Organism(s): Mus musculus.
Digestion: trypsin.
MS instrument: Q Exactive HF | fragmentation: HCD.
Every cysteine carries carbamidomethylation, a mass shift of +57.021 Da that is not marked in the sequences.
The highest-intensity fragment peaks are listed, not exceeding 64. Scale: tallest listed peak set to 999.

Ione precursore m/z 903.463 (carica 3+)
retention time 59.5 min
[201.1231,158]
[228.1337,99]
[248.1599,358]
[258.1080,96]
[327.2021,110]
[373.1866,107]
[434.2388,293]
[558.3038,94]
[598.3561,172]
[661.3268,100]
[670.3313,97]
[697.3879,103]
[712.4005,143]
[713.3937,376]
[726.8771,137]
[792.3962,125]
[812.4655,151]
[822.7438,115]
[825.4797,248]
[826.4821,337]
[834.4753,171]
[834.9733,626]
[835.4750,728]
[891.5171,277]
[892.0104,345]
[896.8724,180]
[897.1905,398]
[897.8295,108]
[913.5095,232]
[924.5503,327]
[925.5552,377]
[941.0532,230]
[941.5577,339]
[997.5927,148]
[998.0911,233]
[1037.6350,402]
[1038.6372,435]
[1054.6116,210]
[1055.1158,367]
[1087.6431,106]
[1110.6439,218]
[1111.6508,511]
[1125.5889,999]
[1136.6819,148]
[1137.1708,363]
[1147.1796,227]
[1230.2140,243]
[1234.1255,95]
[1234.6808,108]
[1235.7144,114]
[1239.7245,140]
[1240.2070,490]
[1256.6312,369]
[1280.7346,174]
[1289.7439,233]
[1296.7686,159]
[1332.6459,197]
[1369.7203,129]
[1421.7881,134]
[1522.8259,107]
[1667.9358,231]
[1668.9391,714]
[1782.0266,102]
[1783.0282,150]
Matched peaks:
- 201.1231: a2
- 661.3268: b11-H2O^2+
- 670.3313: b11^2+
- 726.8771: b12^2+
- 792.3962: b13^2+
- 812.4655: y7
- 913.5095: y8
- 1125.5889: y10
- 1256.6312: y11
- 1369.7203: y12
Possible sequences:
1. EVWDKDKTSIHIMPDTPEINLAR [0.60]
Likely also present: KVGEALNLVIPFQGKPRPQVVWTK (3+), giving y2 248.1599, y3 434.2388, b6 598.3561, b7 712.4005, b8 825.4797, b9 924.5503, b10 1037.6350, y9 1110.6439, y14 1667.9358